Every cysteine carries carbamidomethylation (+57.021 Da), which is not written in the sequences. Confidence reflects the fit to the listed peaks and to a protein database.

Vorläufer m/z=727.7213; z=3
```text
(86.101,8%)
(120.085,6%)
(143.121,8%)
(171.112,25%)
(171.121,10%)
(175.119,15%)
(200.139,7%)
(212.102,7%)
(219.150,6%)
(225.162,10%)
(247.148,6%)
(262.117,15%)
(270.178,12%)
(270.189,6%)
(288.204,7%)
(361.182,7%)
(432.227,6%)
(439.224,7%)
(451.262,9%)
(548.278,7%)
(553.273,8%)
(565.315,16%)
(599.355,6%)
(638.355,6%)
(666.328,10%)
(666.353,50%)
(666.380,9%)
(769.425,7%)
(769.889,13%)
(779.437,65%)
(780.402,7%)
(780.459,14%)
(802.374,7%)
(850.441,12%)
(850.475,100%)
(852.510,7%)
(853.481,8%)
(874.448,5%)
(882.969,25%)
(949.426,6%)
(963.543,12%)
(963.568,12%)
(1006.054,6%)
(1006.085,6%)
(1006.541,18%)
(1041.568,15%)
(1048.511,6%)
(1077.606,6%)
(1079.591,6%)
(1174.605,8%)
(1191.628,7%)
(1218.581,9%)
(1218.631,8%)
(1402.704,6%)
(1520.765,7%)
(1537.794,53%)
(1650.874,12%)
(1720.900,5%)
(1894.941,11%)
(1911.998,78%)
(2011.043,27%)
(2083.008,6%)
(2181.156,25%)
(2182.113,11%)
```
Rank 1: VAVFNLASSNELTISNFAKR (0.90)
Modified residues: none; Molecular formula: C97H157N27O30; Calculated monoisotopic mass: 2180.1590 Da; Precursor error: -7.7 ppm; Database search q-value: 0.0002; Protein: Cytotoxin-associated protein A (cagA, F8WLR7)
Assigned peaks:
- 1912.00: y17
- 1537.79: y14
- 2011.04: y18
- 2181.16: precursor
- 882.97: y16++
- 171.11: b2
- 175.12: y1
- 1041.57: y19++
- 1650.87: y15
- 270.18: b3
- 1894.94: y17-NH3
- 1520.77: y14-NH3
- 1006.05: y18++
- 432.23: internal AVFN
- 874.45: y16-NH3++

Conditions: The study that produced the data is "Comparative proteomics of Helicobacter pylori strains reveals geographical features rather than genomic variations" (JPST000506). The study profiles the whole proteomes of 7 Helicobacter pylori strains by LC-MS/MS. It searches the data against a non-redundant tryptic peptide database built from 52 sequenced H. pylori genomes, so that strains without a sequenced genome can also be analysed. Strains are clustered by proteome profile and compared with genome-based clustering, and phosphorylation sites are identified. Sample details: organism: Helicobacter pylori. enzyme=trypsin.